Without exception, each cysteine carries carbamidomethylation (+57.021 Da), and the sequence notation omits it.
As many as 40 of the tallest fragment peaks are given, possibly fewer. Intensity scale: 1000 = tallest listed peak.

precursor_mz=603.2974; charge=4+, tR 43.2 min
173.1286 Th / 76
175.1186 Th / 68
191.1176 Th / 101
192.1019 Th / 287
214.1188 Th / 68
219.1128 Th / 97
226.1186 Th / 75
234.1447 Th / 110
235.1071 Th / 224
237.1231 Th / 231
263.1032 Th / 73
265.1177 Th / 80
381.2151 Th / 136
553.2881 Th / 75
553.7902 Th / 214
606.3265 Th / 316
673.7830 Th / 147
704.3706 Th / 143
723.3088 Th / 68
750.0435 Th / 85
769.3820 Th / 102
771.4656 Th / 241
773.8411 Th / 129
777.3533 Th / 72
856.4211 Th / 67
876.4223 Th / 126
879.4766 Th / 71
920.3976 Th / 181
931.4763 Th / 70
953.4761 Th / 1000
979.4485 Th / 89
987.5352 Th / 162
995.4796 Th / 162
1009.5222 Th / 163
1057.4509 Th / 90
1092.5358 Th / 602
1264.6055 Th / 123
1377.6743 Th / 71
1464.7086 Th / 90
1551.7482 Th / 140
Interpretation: YTGLHSSLSSLSSHPSYPQFSK
Confidence: 99%
Mods: none
Theoretical neutral mass: 2409.1601 Da
Matched intensity: 45%
Observed mass: 2409.160 Da
Peak identities:
226.1186  int PQ
234.1447  y2
235.1071  int FS
237.1231  a2
265.1177  b2
381.2151  y3
606.3265  y5
769.3820  y6
856.4211  y7
876.4223  y16++
953.4761  y8
1264.6055  y11
1377.6743  y12
1464.7086  y13
1551.7482  y14

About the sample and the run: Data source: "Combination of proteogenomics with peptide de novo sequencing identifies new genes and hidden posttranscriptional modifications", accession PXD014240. The analysed material came from Sordaria macrospora. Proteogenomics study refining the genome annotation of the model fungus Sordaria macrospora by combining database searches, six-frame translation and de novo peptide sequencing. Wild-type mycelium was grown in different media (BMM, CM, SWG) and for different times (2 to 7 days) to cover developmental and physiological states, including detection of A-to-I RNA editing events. The proteins were cleaved with trypsin.